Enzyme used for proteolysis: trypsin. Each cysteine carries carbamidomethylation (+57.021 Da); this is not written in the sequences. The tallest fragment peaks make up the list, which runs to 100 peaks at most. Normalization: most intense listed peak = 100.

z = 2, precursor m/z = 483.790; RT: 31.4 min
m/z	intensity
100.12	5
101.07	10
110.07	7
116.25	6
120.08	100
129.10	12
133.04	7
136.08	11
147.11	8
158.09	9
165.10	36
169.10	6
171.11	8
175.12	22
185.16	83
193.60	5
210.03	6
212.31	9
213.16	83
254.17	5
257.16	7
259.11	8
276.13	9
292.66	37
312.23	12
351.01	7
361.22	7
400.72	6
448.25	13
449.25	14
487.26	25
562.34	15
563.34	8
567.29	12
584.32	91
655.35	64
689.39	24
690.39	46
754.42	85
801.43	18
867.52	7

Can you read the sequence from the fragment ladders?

The precursor m/z of 483.790 at charge 2+ translates to a neutral mass of 965.565 Da.

Reading from the C-terminal end, the y series starts at water plus a proton (19.018):
y1 175.12: +156.10 = R
y? 487.26: +312.14 = unidentified residues
y? 584.32: +97.06 = P
y? 655.35: +71.03 = A
y? 754.42: +99.07 = V
y? 867.52: +113.10 = L/I
Going from the last y ion to the whole peptide (MH+): 99.05 = V

Here is the b series, read from the N-terminus and starting from a proton (1.007):
b2 213.16: +212.15 = maybe L/I + V; order not shown
b3 312.23: +99.07 = V

Partial sequence: VLVAP(312.14 Da)R. Mass does not tell L from I, so L stands for either.

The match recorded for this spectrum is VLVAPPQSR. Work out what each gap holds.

312.14 = PQS (calculated 312.143)
Total: 965.566 Da calculated, 965.565 Da from the precursor.

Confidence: 0.99
Assignments:
101.07  Imm-Q
158.09  y1-NH3
169.10  internal AP
171.11  internal VA
175.12  y1
185.16  a2
213.16  b2
292.66  y5++
312.23  b3
487.26  y4
567.29  y5-NH3
584.32  y5
655.35  y6
754.42  y7
867.52  y8